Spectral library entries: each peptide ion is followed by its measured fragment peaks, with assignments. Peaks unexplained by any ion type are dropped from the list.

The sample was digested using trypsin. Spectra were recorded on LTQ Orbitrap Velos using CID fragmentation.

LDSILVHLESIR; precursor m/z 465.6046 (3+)
201.123	6	a2
211.107	5	b2-H2O
229.118	28	b2
288.202	2	y2
316.150	3	b3
375.236	1	y3
377.713	6	y6^2+
389.565	1	y10^3+
411.223	12	b4-H2O
427.248	16	y7^2+
429.234	1	b4
483.789	54	y8^2+
504.276	1	y4
524.307	3	b5-H2O
540.332	9	y9^2+
542.317	1	b5
574.842	30	y10-H2O^2+
583.847	100	y10^2+
617.363	1	y5
632.356	13	y11-H2O^2+
641.362	17	y11^2+
Confidence: very high, 99%

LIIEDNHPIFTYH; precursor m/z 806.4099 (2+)
319.139	11	y2
420.186	22	y3
567.256	18	y4
572.260	5	y9^2+
584.328	11	b5
627.780	8	y10-H2O^2+
628.274	5	y10-NH3^2+
636.783	19	y10^2+
681.340	5	b6-NH3
684.318	6	y11-H2O^2+
684.815	10	y11-NH3^2+
693.326	100	y11^2+
698.373	6	b6
759.381	6	y6-H2O
777.391	80	y6
835.429	48	b7
914.454	13	y7
1028.493	27	y8
1045.569	16	b9
1143.516	21	y9
1192.636	30	b10
1272.565	18	y10
1275.672	6	b11-H2O
1276.667	6	b11-NH3
1293.683	13	b11
1385.648	15	y11
1438.737	14	b12-H2O
1439.720	18	b12-NH3
1456.743	44	b12
Confidence: high, 90%
Also possible: IIIEDNHPLFTYH [very low, 10%]

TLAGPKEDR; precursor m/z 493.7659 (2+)
158.092	6	y1-NH3
175.119	44	y1
187.144	28	a2
215.138	12	b2
268.166	2	b3-H2O
286.176	4	b3
290.145	54	y2
322.671	3	y5^2+
351.182	21	y6^2+
386.700	100	y7^2+
419.186	4	y3
443.243	9	y8^2+
484.760	8	precursor-H2O^2+
568.345	2	b6
644.335	17	y5
679.376	9	b7-H2O
697.386	42	b7
701.356	24	y6
772.393	35	y7
812.414	25	b8
Confidence: very high, 99%